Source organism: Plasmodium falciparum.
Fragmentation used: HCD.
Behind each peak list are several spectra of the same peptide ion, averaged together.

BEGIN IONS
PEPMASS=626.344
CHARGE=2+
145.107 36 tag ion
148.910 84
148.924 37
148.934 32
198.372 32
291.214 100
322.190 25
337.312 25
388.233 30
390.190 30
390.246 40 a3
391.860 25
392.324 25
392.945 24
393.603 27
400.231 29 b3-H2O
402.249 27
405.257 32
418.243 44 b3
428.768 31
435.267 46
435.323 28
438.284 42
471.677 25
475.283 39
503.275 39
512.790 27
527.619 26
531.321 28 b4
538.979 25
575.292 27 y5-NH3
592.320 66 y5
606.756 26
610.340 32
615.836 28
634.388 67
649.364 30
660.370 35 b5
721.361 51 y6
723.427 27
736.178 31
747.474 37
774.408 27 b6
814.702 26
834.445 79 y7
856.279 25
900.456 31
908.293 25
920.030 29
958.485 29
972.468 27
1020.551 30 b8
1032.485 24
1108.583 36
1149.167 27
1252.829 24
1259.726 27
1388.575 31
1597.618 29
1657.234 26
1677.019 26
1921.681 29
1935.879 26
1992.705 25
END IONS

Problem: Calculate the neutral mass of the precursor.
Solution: The m/z less the proton mass (1.00728), all multiplied by 2, is 1250.673 Da.

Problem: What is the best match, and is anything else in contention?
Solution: [iTRAQ4plex]-SSVLENFVGR (prob. 0.99)

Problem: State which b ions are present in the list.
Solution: b3, b4, b5, b6 and b8.

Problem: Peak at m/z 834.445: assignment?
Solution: m/z: 834.445 | Ion: y7 | Description: the last 7 residues (LENFVGR), charge 1+

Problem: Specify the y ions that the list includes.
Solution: y5, y6 and y7.